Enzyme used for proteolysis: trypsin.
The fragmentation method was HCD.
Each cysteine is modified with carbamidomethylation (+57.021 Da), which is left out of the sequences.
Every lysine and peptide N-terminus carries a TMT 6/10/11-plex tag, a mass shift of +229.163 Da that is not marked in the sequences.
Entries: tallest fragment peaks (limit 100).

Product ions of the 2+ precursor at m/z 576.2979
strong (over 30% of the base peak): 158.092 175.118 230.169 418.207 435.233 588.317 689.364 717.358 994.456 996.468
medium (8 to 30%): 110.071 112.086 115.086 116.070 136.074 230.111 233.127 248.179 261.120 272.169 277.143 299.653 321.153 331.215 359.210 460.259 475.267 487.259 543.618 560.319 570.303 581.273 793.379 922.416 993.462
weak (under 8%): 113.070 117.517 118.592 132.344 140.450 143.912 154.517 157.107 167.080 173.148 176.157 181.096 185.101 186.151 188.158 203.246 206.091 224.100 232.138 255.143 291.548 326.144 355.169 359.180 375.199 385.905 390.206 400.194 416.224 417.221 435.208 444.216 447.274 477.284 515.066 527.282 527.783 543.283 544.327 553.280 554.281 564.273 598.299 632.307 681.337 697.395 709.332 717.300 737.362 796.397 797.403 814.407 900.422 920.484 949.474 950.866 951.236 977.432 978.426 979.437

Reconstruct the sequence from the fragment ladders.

Neutral mass 1150.581 Da (precursor m/z 576.2979, 2+).

y ions: C-terminus first, starting mass water plus a proton (19.018):
y1 175.118: +156.100 = R
y3 435.233: +260.115 = a gap that fits L/I + M(+15.99), or P + Y (order open)
y4 564.273: +129.040 = E
y6 793.379: +229.106 = a gap that fits Q + T (order open)
Gap between the last y ion and the whole peptide (MH+): 358.21 = E with the terminal +229.16

b ions: N-terminus first, starting mass one proton (1.007):
b1 359.210: +358.203 = E with the terminal +229.16
b2 460.259: +101.049 = T
b3 588.317: +128.058 = Q
b4 717.358: +129.041 = E
b5 814.407: +97.049 = P
Subtracting water and the last b ion from MH+: 319.17 = a gap that fits R + Y (order open)

Across the two ladders, b 814.407 to the complement of y 175.118: 163.07 = Y

Matched peptide: ETQEPYR. Calculated mass: 1150.582 Da.

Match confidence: 0.99
Fragment ions: 717.358 = b(4) | 175.118 = y(1) | 435.233 = y(3) | 588.317 = b(3) | 230.169 = intact tag | 689.364 = a(4) | 418.207 = y(3)-17 | 158.092 = y(1)-17 | 793.379 = y(6) | 359.210 = b(1) | 233.127 = int PY-28 | 460.259 = b(2) | 112.086 = imm(R-17) | 321.153 = y(2)-17 | 331.215 = a(1) | 261.120 = int PY | 570.303 = b(3)-18 | 560.319 = a(3) | 136.074 = imm(Y) | 230.111 = int TQ | 814.407 = b(5) | 157.107 = y(1)-18 | 564.273 = y(4) | 417.221 = y(3)-18 | 797.403 = b(5)-18+i | 796.397 = b(5)-18